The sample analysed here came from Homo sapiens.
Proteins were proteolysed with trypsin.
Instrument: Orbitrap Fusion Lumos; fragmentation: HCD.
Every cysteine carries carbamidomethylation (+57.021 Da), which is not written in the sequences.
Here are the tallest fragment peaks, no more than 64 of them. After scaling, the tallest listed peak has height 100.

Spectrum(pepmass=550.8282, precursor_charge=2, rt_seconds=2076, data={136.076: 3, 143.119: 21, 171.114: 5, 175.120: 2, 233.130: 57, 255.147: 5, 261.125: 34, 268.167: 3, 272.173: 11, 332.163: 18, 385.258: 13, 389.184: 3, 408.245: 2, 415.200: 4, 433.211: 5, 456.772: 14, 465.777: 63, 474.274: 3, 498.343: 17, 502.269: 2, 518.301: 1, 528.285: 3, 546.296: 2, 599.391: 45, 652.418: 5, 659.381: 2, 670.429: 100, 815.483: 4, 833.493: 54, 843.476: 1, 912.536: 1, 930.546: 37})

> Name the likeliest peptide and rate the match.
GLPYATIIPR (near certain, 99%)

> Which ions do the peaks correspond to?
670.429,y6
465.777,y8^2+
233.130,int PY-CO
833.493,y7
599.391,y5
930.546,y8
261.125,int PY
143.119,a2
332.163,int PYA
498.343,y4
456.772,y8-H2O^2+
385.258,y3
272.173,y2
433.211,int PYAT
652.418,y6-H2O
171.114,b2
255.147,y2-NH3
815.483,y7-H2O
268.167,b3
474.274,a5
136.076,imm. Y
546.296,int PYATI
175.120,y1
408.245,y7-H2O^2+
659.381,int PYATII
502.269,b5
912.536,y8-H2O